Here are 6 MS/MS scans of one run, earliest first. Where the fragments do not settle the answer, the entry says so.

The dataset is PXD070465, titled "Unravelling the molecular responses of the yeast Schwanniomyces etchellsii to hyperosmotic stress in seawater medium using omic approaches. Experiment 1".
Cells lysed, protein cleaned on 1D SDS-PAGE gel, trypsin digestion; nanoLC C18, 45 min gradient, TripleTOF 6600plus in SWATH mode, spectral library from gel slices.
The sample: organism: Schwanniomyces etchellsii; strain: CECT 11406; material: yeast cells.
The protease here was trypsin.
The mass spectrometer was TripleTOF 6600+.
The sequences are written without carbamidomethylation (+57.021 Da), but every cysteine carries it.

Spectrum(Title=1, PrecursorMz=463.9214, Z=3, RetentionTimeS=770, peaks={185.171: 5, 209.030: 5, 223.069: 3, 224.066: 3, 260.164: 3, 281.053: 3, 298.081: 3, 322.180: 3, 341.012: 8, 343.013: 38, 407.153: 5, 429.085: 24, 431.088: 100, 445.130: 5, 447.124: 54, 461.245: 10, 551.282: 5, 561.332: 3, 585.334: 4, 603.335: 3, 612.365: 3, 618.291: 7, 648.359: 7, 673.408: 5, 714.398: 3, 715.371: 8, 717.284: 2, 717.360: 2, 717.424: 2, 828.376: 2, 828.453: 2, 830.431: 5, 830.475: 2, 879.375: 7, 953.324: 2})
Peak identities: 461.25 is y4; 673.41 is y6 +IV; 618.29 is b6; 717.36 is b7 +V; 830.43 is b8 +I
Best candidate: SMKDGVVIVNTAR (prob. 0.90)

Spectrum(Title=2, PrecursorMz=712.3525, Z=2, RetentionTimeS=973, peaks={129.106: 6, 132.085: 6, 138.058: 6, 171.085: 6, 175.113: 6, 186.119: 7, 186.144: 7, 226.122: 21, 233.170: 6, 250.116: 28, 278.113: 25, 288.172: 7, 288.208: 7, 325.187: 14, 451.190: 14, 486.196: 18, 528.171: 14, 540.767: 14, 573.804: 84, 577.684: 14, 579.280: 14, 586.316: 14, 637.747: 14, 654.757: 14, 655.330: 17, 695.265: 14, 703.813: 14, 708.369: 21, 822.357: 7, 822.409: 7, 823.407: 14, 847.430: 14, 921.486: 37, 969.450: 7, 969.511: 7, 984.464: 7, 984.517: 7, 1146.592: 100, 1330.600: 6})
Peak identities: 708.37 is y6; 822.41 is y7 +N; 921.49 is y8 +V; 1146.59 is y10 +PQ; 573.80 is y10²⁺; 655.33 is y11²⁺ +Y; 278.11 is b2 +NY; 486.20 is b4-NH3; 250.12 is a2; 325.19 is internal PQV
Best candidate: NYPQVNAFNQTK (prob. 0.90)

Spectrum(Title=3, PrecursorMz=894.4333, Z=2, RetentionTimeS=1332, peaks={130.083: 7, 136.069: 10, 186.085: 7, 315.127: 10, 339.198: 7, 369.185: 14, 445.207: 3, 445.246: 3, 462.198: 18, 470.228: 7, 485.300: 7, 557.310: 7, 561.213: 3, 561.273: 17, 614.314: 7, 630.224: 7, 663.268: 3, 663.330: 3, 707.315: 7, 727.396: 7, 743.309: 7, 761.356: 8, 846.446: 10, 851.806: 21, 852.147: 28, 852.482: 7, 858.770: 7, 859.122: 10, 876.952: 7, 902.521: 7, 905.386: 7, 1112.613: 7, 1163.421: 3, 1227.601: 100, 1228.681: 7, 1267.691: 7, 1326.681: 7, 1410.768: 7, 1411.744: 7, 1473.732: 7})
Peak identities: 485.30 is y4; 1227.60 is y10; 614.31 is y10²⁺; 1326.68 is y11 +V; 1473.73 is y12 +F; 186.09 is b2 +NA; 315.13 is b3 +E; 462.20 is b4 +F; 561.27 is b5 +V
Best candidate: NAEFVPCNEELPLQK (prob. 0.90)

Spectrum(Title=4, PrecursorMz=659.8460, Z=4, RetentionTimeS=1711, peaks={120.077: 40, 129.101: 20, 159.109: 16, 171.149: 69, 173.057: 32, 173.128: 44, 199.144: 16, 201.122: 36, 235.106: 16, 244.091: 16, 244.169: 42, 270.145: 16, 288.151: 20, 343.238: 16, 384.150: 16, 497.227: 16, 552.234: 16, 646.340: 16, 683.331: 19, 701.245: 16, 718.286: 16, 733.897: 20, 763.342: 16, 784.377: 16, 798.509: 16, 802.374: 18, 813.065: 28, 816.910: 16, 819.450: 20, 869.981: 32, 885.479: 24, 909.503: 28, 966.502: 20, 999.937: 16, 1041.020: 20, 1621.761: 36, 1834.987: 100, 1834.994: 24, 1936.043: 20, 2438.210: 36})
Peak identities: 244.17 is y2 +PK; 343.24 is y3 +V; 798.51 is y7; 733.90 is y12²⁺; 1834.99 is y16; 1936.04 is y17 +T; 173.06 is b2 +DG; 244.09 is b3 +A; 129.10 is y1-H2O; 909.50 is y16-NH3²⁺; 384.15 is b5-H2O; 497.23 is b6-H2O; 683.33 is b8-H2O; 784.38 is b9-H2O; 270.15 is internal PTA
Best candidate: DGAGTLSVTPTAVDYDFKVDLKVPK (prob. 0.90)

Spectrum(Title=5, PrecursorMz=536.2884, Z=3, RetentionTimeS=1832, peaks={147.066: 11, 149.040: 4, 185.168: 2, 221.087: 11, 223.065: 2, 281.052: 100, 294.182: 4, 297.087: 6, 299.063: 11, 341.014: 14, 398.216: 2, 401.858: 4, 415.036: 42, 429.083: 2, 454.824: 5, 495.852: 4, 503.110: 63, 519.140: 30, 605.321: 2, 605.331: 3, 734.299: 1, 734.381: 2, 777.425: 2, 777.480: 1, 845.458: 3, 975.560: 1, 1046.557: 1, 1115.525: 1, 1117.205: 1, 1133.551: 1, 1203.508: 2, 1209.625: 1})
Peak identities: 294.18 is y2 +FK; 605.33 is y5 +PDV; 1046.56 is y9; 1209.63 is y10 +Y; 605.32 is y10²⁺
Best candidate: GNLIYAIEQPDVFK (prob. 0.90)

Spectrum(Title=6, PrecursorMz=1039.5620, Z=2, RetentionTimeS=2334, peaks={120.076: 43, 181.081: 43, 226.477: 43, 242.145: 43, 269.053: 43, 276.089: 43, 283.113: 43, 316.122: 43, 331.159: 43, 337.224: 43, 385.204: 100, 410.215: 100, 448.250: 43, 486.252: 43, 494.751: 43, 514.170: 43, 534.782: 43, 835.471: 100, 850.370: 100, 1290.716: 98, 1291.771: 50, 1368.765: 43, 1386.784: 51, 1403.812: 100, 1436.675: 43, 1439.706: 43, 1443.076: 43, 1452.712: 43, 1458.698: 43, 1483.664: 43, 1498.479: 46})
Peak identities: 835.47 is y7; 1290.72 is y11; 1403.81 is y12 +I; 1386.78 is y12-NH3
Best candidate: IQSGSTTINDIIYSLSLPR (prob. 0.60)